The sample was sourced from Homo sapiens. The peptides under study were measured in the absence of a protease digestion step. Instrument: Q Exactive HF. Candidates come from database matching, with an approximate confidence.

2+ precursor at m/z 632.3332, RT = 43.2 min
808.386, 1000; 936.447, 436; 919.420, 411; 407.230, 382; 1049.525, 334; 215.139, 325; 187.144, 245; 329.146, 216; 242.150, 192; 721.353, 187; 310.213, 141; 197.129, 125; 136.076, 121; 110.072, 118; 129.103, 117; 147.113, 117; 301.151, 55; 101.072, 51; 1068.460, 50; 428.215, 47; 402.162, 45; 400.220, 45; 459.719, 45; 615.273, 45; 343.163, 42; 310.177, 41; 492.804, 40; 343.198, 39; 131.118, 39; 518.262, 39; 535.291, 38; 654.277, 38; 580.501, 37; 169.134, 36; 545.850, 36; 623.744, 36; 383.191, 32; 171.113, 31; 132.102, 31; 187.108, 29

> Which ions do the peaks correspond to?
{"101.072": "Q immonium", "129.103": "y_1-H2O", "136.076": "Y immonium", "147.113": "y_1", "187.144": "a_2", "197.129": "b_2-H2O", "215.139": "b_2", "242.150": "internal IQ", "310.177": "y_2", "310.213": "b_3-H2O", "343.198": "internal TIQ", "402.162": "internal QSGE", "407.230": "y_3", "459.719": "y_8-H2O^2", "518.262": "y_4-NH3", "535.291": "y_4", "721.353": "y_6", "808.386": "y_7", "919.420": "y_8-NH3", "936.447": "y_8", "1049.525": "y_9"}

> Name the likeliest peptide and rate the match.
LTIQSGEQPYK
P(correct): 99%
Not ruled out: none